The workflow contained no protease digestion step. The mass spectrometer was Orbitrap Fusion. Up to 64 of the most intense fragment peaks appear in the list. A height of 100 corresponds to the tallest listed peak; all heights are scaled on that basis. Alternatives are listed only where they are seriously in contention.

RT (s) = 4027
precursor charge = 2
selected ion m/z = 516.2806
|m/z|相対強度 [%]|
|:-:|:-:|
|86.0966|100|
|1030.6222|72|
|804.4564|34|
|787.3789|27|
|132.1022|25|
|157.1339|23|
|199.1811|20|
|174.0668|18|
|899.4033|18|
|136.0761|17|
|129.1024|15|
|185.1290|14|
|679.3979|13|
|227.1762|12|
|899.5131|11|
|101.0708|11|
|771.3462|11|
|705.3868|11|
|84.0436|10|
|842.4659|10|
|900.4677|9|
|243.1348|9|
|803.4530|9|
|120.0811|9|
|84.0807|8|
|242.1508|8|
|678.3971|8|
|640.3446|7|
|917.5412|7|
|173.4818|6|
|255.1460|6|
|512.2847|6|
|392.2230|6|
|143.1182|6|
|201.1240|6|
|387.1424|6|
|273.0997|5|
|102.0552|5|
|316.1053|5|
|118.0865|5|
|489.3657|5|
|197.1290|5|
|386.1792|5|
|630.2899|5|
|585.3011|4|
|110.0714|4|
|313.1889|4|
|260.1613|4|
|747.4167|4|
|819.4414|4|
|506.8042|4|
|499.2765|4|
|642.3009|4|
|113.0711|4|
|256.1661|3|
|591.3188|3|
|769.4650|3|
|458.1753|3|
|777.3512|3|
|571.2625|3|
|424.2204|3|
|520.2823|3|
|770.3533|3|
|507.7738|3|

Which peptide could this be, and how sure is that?
ALQQAQM[Oxidation]LL
Posterior probability: 99%
Competing matches: none found

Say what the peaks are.
mz,ion
86.0966,imm(L/I)
787.3789,b7
132.1022,y1
157.1339,a2
185.1290,b2
227.1762,y2-H2O
101.0708,imm(Q)
84.0436,imm(Q-NH3)
900.4677,b8
640.3446,b6
512.2847,b5
392.2230,y3
313.1889,b3
591.3188,y5
424.2204,b4-NH3
520.2823,y4
770.3533,b7-NH3
507.7738,parent-NH3++

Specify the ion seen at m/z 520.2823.
The peak at m/z 520.2823 belongs to y4, i.e. the last 4 residues (QMLL), charge 1+.